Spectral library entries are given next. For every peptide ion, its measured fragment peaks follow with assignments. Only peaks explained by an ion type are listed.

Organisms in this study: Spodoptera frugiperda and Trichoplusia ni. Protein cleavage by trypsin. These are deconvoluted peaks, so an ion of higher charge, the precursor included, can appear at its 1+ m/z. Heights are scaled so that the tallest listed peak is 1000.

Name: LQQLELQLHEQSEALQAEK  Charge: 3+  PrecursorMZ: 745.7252
> picco 110.072: 272 [immonium H]
> picco 129.102: 386 [y1-H2O]
> picco 130.087: 184 [y1-NH3]
> picco 147.113: 386 [y1]
> picco 185.129: 103 [int(AL)]
> picco 214.155: 171 [a2]
> picco 215.139: 106 [int(LE-CO)]
> picco 225.123: 422 [b2-NH3]
> picco 242.150: 1000 [b2]
> picco 243.134: 166 [int(LE)]
> picco 251.151: 87 [int(LH)]
> picco 258.145: 150 [y2-H2O]
> picco 276.155: 197 [y2]
> picco 347.193: 305 [y3]
> picco 353.182: 213 [b3-NH3]
> picco 356.220: 81 [int(LEL)]
> picco 370.208: 171 [b3]
> picco 371.191: 193 [int(QLE)]
> picco 458.225: 110 [y4-NH3]
> picco 475.250: 151 [y4]
> picco 484.279: 87 [int(QLEL)]
> picco 588.337: 106 [y5]
> picco 595.308: 105 [b5-NH3]
> picco 659.371: 129 [y6]
> picco 875.450: 106 [y8]
> picco 997.507: 82 [y17++]
> picco 1003.506: 133 [y9]
> picco 1036.510: 107 [b18-NH3++]
> picco 1132.548: 325 [y10]
> picco 1269.607: 665 [y11]
> picco 1382.687: 312 [y12]
> picco 1492.739: 146 [y13-H2O]
> picco 1510.752: 73 [y13]
> picco 1623.837: 227 [y14]
> picco 1734.865: 122 [y15-H2O]
> picco 1752.874: 225 [y15]
> picco 1865.961: 181 [y16]
> picco 1975.999: 327 [y17-H2O]
> picco 2104.067: 155 [y18-H2O]
Estimated confidence: near certain, 99%

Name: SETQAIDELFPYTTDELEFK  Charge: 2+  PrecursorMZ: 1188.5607
> picco 120.081: 99 [immonium F]
> picco 129.102: 60 [y1-H2O]
> picco 147.113: 89 [y1]
> picco 189.088: 104 [a2]
> picco 199.071: 49 [b2-H2O]
> picco 200.103: 74 [int(QA)]
> picco 212.103: 71 [int(TQ-H2O)]
> picco 217.082: 241 [b2]
> picco 230.114: 314 [int(TQ)]
> picco 243.134: 51 [int(EL)]
> picco 245.077: 131 [int(DE)]
> picco 261.123: 59 [int(PY)]
> picco 294.181: 180 [y2]
> picco 300.118: 141 [b3-H2O]
> picco 301.151: 224 [int(TQA)]
> picco 313.187: 38 [int(QAI)]
> picco 318.128: 100 [b3]
> picco 344.160: 49 [int(PYT-H2O)]
> picco 358.160: 186 [int(IDE)]
> picco 362.173: 63 [int(PYT)]
> picco 405.213: 69 [y3-H2O]
> picco 423.224: 50 [y3]
> picco 428.172: 88 [b4-H2O]
> picco 429.196: 42 [int(AIDE)]
> picco 446.190: 65 [b4]
> picco 447.175: 41 [int(TTDE)]
> picco 499.213: 266 [b5-H2O]
> picco 517.225: 345 [b5]
> picco 536.308: 140 [y4]
> picco 578.242: 150 [int(PYTTD)]
> picco 612.302: 81 [b6-H2O]
> picco 630.307: 69 [b6]
> picco 665.350: 152 [y5]
> picco 707.287: 135 [int(PYTTDE)]
> picco 780.379: 90 [y6]
> picco 856.369: 83 [b8-H2O]
> picco 874.375: 82 [b8]
> picco 881.420: 96 [y7]
> picco 982.478: 91 [y8]
> picco 1145.550: 55 [y9]
> picco 1224.576: 97 [y10-H2O]
> picco 1242.586: 1000 [y10]
> picco 1389.662: 219 [y11]
> picco 1502.727: 49 [y12]
> picco 1631.770: 38 [y13]
> picco 1746.815: 160 [y14]
Estimated confidence: near certain, 99%